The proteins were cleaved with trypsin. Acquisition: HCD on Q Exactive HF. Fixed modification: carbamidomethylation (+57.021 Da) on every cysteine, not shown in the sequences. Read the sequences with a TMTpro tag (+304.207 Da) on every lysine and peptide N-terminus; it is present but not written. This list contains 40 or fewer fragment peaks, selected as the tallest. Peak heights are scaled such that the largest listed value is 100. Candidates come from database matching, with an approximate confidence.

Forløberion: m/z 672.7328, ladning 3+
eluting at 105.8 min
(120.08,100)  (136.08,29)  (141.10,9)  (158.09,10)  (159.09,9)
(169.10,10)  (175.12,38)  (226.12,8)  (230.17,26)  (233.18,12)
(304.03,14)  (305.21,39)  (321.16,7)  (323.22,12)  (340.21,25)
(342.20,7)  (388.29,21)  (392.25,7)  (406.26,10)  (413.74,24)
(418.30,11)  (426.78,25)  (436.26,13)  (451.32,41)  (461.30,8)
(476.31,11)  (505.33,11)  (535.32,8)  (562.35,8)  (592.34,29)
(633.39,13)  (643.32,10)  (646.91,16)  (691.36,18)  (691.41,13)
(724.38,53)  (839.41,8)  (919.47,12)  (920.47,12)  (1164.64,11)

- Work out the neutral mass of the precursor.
  2015.177 Da; that is (m/z − 1.00728) times 3.

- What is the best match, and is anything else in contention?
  {"KDVIIDLLCYR": 0.99}

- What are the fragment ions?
  y5+ at 724.38; intact tag at 305.21; y1+ at 175.12; imm Y at 136.08; b2++ at 426.78; b6++ at 646.91; y9+ at 1164.64; b3++ at 476.31; y1-NH3+ at 158.09; y6+ at 839.41; int(IID) at 342.20; y2-NH3+ at 321.16

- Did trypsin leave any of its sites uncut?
  1 in total, after K1.

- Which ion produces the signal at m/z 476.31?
  m/z 476.31 is identified as b3++, representing the first 3 residues (KDV), charge 2+.

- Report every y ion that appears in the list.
  y1, y5, y6 and y9.

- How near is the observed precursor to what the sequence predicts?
  The calculated value is m/z 672.7318, and the resulting error is +1.5 ppm.